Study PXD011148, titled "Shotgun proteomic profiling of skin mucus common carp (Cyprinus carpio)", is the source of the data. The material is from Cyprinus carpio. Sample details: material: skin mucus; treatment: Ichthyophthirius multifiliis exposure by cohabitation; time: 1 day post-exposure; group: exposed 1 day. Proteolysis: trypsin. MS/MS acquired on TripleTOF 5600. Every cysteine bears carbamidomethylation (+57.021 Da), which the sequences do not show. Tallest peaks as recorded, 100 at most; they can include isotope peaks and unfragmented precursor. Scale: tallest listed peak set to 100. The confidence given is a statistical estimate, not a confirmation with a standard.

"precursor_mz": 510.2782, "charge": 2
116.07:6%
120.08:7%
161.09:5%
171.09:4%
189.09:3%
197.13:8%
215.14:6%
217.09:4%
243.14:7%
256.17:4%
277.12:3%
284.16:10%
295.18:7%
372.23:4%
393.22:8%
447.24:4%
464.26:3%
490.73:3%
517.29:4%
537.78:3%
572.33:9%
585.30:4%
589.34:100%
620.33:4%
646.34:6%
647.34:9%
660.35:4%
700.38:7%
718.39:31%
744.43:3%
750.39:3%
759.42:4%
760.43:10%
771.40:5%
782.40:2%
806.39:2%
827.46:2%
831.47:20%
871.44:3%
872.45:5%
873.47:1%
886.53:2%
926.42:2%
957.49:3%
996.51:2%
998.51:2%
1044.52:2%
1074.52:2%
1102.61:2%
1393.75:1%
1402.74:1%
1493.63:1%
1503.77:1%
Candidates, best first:
1) STIEPVAFR | 99%
Mods: none; Chemical formula: C46H74N12O14; Monoisotopic mass: 1018.5447 Da; Precursor error: -2.8 ppm; Backbone bonds with an ion: 4 of 8; Observed mass: 1018.542 Da; Stretches of unproven order: S1-T2, P5-V6, A7-R9
Fragment ions: 393.22 (y(3)), 589.34 (y(5)), 295.18 (y(5)^2+), 718.39 (y(6)), 831.47 (y(7)), 189.09 (b(2)), 572.33 (y(5)-17), 700.38 (y(6)-18), 284.16 (b(3)-18), 161.09 (a(2)), 215.14 (internal-TI), 120.08 (imm F)